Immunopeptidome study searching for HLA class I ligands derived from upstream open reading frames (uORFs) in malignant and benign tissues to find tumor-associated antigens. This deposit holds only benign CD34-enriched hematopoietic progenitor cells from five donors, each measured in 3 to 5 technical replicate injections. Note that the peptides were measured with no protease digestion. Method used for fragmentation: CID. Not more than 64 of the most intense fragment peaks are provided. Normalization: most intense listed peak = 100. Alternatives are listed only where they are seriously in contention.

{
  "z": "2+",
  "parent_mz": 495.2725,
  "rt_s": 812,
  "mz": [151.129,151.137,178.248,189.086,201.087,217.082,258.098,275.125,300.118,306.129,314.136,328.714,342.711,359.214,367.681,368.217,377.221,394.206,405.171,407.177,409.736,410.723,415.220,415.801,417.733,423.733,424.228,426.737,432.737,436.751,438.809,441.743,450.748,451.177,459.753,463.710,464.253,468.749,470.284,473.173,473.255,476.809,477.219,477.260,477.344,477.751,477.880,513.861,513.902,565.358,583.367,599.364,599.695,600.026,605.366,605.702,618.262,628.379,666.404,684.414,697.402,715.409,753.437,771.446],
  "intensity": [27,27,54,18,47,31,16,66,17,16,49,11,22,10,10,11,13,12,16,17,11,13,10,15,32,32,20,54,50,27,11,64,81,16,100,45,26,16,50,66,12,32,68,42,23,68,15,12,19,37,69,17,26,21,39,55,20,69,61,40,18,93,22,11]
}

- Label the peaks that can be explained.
  201.087 (y2-H2O); 306.129 (y3); 342.711 (b6^2); 377.221 (b7-H2O^2); 407.177 (y4); 441.743 (b8-H2O^2); 450.748 (b8^2); 459.753 (y8^2); 470.284 (b4); 565.358 (b5-H2O); 583.367 (b5); 666.404 (b6-H2O); 684.414 (b6); 753.437 (b7-H2O); 771.446 (b7)

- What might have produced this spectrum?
  * ARNKLTSEA (confidence 99%)

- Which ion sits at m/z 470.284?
  The ion b4 gives the peak at m/z 470.284; it corresponds to the first 4 residues (ARNK), charge 1+.

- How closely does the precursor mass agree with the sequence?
  Calculation gives m/z 495.2724, hence an error of +0.3 ppm.

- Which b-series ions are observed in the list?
  b4, b5, b6, b7 and b8.